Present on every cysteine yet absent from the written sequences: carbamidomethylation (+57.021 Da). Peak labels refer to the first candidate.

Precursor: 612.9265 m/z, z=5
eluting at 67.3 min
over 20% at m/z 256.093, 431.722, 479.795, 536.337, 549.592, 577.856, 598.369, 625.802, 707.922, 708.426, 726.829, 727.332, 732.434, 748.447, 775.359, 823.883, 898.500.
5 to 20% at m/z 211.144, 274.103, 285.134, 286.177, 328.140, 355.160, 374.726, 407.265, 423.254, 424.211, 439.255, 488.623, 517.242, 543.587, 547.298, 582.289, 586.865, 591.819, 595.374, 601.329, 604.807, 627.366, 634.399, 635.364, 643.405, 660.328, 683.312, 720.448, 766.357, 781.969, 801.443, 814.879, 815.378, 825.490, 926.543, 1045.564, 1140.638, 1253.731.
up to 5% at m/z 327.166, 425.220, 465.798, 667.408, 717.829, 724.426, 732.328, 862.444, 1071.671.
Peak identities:
547.298 → y4
862.444 → y7 +LSD
431.722 → y7++
582.289 → y10++ +SVD
625.802 → y11++ +S
683.312 → y12++ +D
726.829 → y13++ +S
775.359 → y14++ +P
517.242 → y14+++
823.883 → y15++ +P
549.592 → y15+++
635.364 → b5
748.447 → b6 +L
374.726 → b6++
423.254 → b7++ +P
479.795 → b8++ +L
1071.671 → b9 +L
536.337 → b9++
586.865 → b10++ +T
643.405 → b11++ +I
707.922 → b12++ +E
732.328 → y6-NH3
717.829 → y13-H2O++
766.357 → y14-H2O++
814.879 → y15-H2O++
815.378 → y15-NH3++
577.856 → b10-H2O++
634.399 → b11-H2O++
720.448 → a6
211.144 → internal LP
667.408 → internal PLLTIE
708.426 → b12++ M+1
727.332 → y13++ M+1
Candidate sequences:
- LRVEHLPLLTIEPPSDSSVDLSDRSER (confidence 0.99)
Modified residues: none | Precursor error: +2.4 ppm | Bond coverage: 15 of 26 | Protein: IQ motif and SEC7 domain-containing protein 1 (IQSEC1, Q6DN90) | Protein positions: 372-398 | Protein's organism: Homo sapiens | Precursor neutral mass: 3059.596 Da

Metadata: Sample origin: Homo sapiens. Sample conditions: strain: U2OS; treatment: hydroxyurea; time: 2 h; extract: His10-SUMO-2 conjugate purification (denaturing). Enzymatic digestion was performed using trypsin. Fragmentation technique: HCD.